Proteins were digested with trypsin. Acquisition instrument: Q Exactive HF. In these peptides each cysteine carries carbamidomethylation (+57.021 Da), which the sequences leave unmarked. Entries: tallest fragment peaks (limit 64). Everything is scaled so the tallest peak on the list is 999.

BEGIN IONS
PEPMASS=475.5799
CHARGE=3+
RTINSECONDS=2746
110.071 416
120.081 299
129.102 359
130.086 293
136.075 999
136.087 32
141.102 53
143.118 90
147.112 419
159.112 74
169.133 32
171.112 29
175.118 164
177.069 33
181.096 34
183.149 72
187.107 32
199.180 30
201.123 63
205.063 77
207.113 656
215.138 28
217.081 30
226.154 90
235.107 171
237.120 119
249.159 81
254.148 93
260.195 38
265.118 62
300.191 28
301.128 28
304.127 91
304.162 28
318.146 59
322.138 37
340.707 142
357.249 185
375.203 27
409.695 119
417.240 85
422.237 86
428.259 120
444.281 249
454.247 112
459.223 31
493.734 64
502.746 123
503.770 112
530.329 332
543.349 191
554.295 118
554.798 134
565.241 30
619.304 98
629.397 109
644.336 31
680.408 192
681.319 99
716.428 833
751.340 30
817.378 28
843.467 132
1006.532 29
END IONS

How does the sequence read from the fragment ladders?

Precursor m/z 475.5799, charge 3+, neutral mass 1423.718 Da.

From a start of water plus a proton (19.018), the y ions read from the C-terminal end:
y1 147.112: +128.094 = K
y2 260.195: +113.083 = L/I
y3 357.249: +97.054 = P
y4 444.281: +87.032 = S
y5 543.349: +99.068 = V
y6 680.408: +137.059 = H
y7 843.467: +163.059 = Y
y8 1006.532: +163.065 = Y
Intact peptide (MH+) less the final y ion: 418.19 = residues not identified by this step

From a start of one proton (1.007), the b ions read from the N-terminal end:
b2 205.063: +204.056 = a gap that fits G + M(+15.99) (order open)
b3 318.146: +113.083 = L/I

Across the two ladders, b 318.146 to the complement of y 1006.532: 101.05 = T

What the steps support is (204.056 Da)LTYYHVSPLK; they leave the rest open. Read L as L or I.

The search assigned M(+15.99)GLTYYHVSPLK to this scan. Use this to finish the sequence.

M(+15.99)G weighs 204.057, for the gap of 204.056.
The peptide's calculated mass is 1423.717 Da.

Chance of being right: 0.99
Explained peaks: 147.112 -> y1, 260.195 -> y2, 357.249 -> y3, 444.281 -> y4, 543.349 -> y5, 680.408 -> y6, 340.707 -> y6(2+), 843.467 -> y7, 422.237 -> y7(2+), 1006.532 -> y8, 503.770 -> y8(2+), 554.295 -> y9(2+), 205.063 -> b2, 318.146 -> b3, 129.102 -> y1-H2O, 130.086 -> y1-NH3, 254.148 -> b3-CH4SO, 681.319 -> b6-CH4SO, 177.069 -> a2, 454.247 -> parent-CH4SO(3+), 143.118 -> int. GL-CO, 159.112 -> int. VS-CO, 171.112 -> int. GL, 187.107 -> int. VS, 215.138 -> int. LT, 237.120 -> int. TY-CO, 265.118 -> int. TY, 301.128 -> int. YH, 565.241 -> int. TYYH, 110.071 -> Imm-H, 136.075 -> Imm-Y, 554.798 -> y9(2+)+i